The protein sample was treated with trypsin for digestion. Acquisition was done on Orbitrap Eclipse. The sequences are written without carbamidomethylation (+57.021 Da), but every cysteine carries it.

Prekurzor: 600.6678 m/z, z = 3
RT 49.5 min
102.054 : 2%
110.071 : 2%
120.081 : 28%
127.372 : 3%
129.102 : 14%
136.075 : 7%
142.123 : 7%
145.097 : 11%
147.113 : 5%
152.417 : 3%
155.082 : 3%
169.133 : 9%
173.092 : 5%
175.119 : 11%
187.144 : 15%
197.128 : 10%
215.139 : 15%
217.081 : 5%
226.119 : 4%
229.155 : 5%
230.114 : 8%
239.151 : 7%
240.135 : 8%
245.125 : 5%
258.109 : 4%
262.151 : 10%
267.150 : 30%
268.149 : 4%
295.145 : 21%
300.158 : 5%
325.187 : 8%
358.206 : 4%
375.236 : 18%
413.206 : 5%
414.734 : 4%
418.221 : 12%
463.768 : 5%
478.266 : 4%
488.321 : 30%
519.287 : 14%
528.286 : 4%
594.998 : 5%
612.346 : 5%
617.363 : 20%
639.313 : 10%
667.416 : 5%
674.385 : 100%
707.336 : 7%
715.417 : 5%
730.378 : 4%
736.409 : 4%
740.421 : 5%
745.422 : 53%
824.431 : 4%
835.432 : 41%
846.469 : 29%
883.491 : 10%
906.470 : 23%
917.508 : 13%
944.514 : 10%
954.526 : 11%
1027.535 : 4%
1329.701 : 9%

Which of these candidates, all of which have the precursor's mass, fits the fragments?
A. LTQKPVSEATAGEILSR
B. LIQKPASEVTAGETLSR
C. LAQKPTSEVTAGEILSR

Choose A, LTQKPVSEATAGEILSR. Matching b and y ions: 15 for A, 3 for B and 10 for C.

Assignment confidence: 99%
Identified fragments: 102.054 immonium E; 145.097 int. AT-CO; 155.082 int. AT-H2O; 173.092 int. AT; 175.119 y(1); 187.144 a(2); 197.128 b(2)-H2O; 215.139 b(2); 217.081 int. SE; 230.114 int. TQ; 245.125 y(2)-NH3; 258.109 int. AGE; 262.151 y(2); 300.158 int. GEI; 325.187 b(3)-H2O; 358.206 y(3)-NH3; 375.236 y(3); 413.206 int. PVSE; 414.734 y(8)-H2O^2; 488.321 y(4); 519.287 b(10)-H2O^2; 528.286 b(10)^2; 594.998 parent-NH3^3; 617.363 y(5); 667.416 b(6); 674.385 y(6); 745.422 y(7); 846.469 y(8); 883.491 b(8); 917.508 y(9); 954.526 b(9); 1329.701 y(13)